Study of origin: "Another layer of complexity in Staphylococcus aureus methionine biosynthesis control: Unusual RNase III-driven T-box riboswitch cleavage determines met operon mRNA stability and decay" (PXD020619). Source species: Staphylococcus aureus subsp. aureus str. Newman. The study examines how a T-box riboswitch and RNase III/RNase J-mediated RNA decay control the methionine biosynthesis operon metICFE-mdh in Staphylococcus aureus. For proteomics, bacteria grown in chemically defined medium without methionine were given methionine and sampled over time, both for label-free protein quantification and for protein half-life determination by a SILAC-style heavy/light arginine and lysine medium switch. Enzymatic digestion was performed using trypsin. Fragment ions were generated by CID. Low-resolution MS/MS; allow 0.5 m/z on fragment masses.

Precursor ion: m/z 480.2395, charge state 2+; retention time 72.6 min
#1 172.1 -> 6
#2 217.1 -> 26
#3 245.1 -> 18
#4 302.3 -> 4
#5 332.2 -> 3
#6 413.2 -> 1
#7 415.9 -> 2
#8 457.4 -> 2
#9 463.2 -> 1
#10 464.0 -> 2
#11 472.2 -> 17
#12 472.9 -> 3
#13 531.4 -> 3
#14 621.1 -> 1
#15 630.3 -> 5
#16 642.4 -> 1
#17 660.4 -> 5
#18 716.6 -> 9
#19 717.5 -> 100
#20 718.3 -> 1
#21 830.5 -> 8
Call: ELWDNFK[Label:13C(6)15N(2)]
Probability correct: 0.99
Mods: a heavy SILAC label on K7 | Theoretical neutral mass: 958.4640 Da | Mass error: +0.5 ppm | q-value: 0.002 | Species: Staphylococcus aureus | Residues the ladder does not order: D4-N5, F6-K7
Ions assigned: 302.3 y2, 472.2 p-NH3++, 531.4 y4, 630.3 a5, 717.5 y5, 718.3 y5 isotope, 830.5 y6